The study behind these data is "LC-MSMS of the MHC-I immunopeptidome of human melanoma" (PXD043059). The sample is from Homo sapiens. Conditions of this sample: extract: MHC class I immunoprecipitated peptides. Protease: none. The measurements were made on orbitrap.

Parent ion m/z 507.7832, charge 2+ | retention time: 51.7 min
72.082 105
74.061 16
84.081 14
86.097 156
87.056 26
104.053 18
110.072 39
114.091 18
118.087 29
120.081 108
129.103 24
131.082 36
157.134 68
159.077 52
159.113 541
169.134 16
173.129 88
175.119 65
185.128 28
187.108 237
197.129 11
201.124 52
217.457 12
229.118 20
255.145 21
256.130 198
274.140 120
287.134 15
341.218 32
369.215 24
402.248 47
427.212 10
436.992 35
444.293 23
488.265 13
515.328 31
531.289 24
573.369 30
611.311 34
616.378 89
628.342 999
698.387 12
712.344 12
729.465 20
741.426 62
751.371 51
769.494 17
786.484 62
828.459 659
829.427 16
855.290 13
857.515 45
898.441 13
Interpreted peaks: 175.119 is y1, 402.248 is y3, 531.289 is y4, 628.342 is y5, 741.426 is y6, 828.459 is y7, 187.108 is b2, 274.140 is b3, 611.311 is y5-NH3, 256.130 is b3-H2O, 369.215 is b4-H2O, 159.113 is a2, 173.129 is int. SL-CO, 201.124 is int. SL, 229.118 is int. EV, 72.082 is imm. V, 86.097 is imm. L/I
Best match: SVSLPEVQR, confident
Mods: none
Elemental formula: C43H75N13O15
Monoisotopic mass: 1013.5506 Da
Mass error: +1.3 ppm
Explained intensity: 76%
Bonds covered: 6 of 8
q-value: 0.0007
Organism: Homo sapiens